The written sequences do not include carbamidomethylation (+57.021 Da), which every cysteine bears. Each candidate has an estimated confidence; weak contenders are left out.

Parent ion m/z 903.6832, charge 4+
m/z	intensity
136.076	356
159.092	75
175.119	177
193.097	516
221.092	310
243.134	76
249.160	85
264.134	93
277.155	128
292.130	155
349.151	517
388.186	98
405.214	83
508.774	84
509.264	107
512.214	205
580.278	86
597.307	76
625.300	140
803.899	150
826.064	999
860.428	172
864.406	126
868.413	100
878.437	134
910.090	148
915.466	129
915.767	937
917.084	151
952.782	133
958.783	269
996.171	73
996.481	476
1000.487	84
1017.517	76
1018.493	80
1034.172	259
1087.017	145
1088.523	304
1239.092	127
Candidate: GYQYLLEPGDFRHWNEWGAFQPQ(+0.98)MQ(+0.98)SLRR (0.90)
Matched intensity: 83% | Bonds covered: 13 of 28 | Organism: Homo sapiens | Measured neutral mass: 3610.704 Da
Marked peaks:
136.076	356	imm. Y
159.092	75	imm. W
175.119	177	y1
193.097	516	a2
221.092	310	b2
243.134	76	LE internal
249.160	85	YL-28 internal
264.134	93	YQ-28 internal
277.155	128	YL internal
292.130	155	YQ internal
349.151	517	b3
388.186	98	unassigned
405.214	83	QYL internal
508.774	84	unassigned
509.264	107	y8^2+
512.214	205	b4
580.278	86	unassigned
597.307	76	a5
625.300	140	b5
803.899	150	y13^2+
826.064	999	y19^3+
860.428	172	unassigned
864.406	126	y20^3+
868.413	100	y14^2+
878.437	134	unassigned
910.090	148	unassigned
915.466	129	unassigned
915.767	937	y22^3+
917.084	151	unassigned
952.782	133	unassigned
958.783	269	y23^3+
996.171	73	unassigned
996.481	476	y24^3+
1000.487	84	y8-17
1017.517	76	y8
1018.493	80	unassigned
1034.172	259	y25^3+
1087.017	145	y17^2+
1088.523	304	y26^3+
1239.092	127	unassigned

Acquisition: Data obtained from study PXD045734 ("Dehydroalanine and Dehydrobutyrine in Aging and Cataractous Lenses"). The sample originates from Homo sapiens. Experimental condition: material: lens fiber cells; extract: urea-soluble fraction; lens region: inner nucleus. The digest was prepared with trypsin. Data were collected with HCD fragmentation on Q Exactive.